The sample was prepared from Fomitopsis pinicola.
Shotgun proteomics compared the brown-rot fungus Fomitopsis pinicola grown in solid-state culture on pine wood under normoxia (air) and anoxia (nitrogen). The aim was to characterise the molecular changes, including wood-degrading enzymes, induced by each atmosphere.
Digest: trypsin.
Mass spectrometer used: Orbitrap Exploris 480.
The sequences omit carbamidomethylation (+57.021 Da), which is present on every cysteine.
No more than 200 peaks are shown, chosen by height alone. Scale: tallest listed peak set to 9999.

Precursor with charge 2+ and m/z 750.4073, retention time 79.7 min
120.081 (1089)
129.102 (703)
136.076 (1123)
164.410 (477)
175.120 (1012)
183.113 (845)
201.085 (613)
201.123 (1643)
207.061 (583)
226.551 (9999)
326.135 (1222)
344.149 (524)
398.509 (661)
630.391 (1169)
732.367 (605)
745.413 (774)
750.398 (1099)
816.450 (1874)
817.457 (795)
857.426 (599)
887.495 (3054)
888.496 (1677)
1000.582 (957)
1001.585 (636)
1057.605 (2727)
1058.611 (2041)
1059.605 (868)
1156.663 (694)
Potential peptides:
- EVDVGLAADIGTLAR [confident]
Precursor mass error: +0.6 ppm
Explained intensity: 54%
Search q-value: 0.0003
Residues the ladder does not order: E1-D3, I10-A14
Peak annotations: {"175.120": "y1 +R", "630.391": "y6", "745.413": "y7 +D", "816.450": "y8 +A", "887.495": "y9 +A", "1000.582": "y10 +L", "1057.605": "y11 +G", "1156.663": "y12 +V", "344.149": "b3 +EVD", "326.135": "b3-H2O", "201.123": "a2", "817.457": "y8 13C", "888.496": "y9 13C", "1001.585": "y10 13C", "1058.611": "y11 13C", "1059.605": "y11 13C2"}